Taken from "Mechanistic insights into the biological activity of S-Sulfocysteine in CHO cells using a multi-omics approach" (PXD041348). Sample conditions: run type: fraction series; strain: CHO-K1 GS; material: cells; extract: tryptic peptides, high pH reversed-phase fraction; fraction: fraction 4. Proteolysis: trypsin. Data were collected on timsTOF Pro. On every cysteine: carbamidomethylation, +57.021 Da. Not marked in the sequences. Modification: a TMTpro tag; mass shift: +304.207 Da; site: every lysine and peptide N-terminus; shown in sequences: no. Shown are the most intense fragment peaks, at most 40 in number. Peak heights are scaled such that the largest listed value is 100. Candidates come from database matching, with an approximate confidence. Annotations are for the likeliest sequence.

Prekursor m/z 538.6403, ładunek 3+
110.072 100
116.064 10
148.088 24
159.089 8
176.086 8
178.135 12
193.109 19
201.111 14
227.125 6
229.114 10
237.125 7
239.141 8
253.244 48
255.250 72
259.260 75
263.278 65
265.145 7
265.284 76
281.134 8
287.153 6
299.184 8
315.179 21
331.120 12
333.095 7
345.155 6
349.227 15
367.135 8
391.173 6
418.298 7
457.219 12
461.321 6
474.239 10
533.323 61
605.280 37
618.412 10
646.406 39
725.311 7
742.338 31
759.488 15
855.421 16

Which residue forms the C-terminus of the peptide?
Arginine, i.e. R.

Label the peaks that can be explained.
ion	m/z
Imm-H	110.07
b2	533.32
b3	646.41
y5	605.28
y6	742.34
y7	855.42
b4	759.49
y4	474.24
a3	618.41
y6-NH3	725.31
b1	418.30

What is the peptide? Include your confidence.
1. LDLLLHMNNAR (almost certain)

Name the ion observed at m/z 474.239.
m/z: 474.239 | Ion: y4 | Description: the last 4 residues (NNAR), charge 1+